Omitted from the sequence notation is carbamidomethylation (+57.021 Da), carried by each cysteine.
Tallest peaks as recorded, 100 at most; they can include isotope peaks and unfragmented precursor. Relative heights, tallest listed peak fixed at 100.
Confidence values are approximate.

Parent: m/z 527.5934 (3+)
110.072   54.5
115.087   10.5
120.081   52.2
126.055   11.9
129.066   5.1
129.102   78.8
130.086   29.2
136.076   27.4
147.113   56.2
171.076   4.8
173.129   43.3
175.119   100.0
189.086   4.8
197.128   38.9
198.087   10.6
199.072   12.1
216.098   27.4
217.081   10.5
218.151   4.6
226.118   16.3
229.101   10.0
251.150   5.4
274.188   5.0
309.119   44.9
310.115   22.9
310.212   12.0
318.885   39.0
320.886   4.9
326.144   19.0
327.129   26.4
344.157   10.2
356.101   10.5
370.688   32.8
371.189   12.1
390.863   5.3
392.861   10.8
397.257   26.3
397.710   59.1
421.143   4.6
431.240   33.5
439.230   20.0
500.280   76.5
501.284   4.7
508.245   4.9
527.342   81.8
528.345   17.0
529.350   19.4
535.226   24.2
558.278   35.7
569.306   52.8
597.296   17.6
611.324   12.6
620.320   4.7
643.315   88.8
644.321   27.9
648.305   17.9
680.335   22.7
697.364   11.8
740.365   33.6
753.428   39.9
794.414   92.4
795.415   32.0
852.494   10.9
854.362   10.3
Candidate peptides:
  QSQISENPQGDHLK 99%
Monoisotopic mass: 1579.7590 Da
Matched intensity: 39%
Bond coverage: 7 of 13
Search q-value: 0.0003
Stretches of unproven order: Q1-S2, I4-N7, G10-D11, H12-L13
Assigned peaks: 147.113 is y1, 397.257 is y3, 569.306 is y5, 697.364 is y6, 794.414 is y7, 397.710 is y7++, 216.098 is b2, 344.157 is b3, 129.102 is y1-H2O, 130.086 is y1-NH3, 680.335 is y6-NH3, 198.087 is b2-H2O, 199.072 is b2-NH3, 326.144 is b3-H2O, 327.129 is b3-NH3, 439.230 is b4-H2O, 310.115 is internal-GDH, 535.226 is internal-PQGDH, 110.072 is immonium H, 795.415 is y7 M+1

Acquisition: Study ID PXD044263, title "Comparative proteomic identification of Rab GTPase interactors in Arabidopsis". Organism of origin: Arabidopsis thaliana. Conditions of this sample: strain: Col-0; material: roots; treatment: naphthyl acetic acid; dose: 5 µM; time: 3 days after treatment (17 days growth); medium: 0.3x Murashige and Skoog, 1% sucrose, liquid; extract: anti-GFP co-immunoprecipitation of crosslinked microsomes. Digestion of the proteins employed trypsin. Spectra from Q Exactive.